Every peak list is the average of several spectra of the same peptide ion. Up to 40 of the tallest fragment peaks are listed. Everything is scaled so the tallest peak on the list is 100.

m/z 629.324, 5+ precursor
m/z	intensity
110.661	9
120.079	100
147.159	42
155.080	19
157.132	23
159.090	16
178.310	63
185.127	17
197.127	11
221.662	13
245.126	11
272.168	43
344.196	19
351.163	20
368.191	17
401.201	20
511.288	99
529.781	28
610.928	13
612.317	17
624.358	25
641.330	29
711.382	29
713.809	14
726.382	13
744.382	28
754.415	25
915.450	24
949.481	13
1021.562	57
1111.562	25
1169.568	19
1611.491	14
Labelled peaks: 159.090 Imm-W; 511.288 y9++; 641.330 y5+; 754.415 y6+; 1021.562 y9+
Potential peptides: {"APWVGITQDEAVAQNADNQLPGIISHIER": "tentative"}

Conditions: The sample derives from Escherichia coli. Tandem mass spectra were obtained by HCD.